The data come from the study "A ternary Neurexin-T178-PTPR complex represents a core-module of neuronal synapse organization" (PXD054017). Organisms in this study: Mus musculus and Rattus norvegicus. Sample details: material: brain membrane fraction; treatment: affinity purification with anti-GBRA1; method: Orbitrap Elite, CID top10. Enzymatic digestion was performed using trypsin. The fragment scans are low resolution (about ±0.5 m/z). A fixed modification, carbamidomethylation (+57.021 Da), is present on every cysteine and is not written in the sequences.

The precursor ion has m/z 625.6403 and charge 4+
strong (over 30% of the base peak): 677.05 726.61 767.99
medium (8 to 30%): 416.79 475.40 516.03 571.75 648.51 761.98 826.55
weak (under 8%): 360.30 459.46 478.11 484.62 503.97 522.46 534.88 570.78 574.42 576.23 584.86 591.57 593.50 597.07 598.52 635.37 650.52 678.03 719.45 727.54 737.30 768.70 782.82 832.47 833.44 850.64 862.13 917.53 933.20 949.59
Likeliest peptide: VVPILLAAASLVGGGLIALRLPETR, probability 99%
Mods: none
Molecular formula: C115H203N31O30
Matched intensity: 68%
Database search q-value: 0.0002
Order taken from the database: P3-L5, S10-L11, G14-R25
Fragment matches: 648.51 (y12(2+)), 677.05 (y13(2+)), 726.61 (y14(2+)), 826.55 (y16(2+)), 862.13 (y17(2+)), 933.20 (y19(2+)), 767.99 (y23(3+)), 522.46 (b5), 635.37 (b6), 574.42 (b12(2+)), 761.98 (y23-H2O(3+))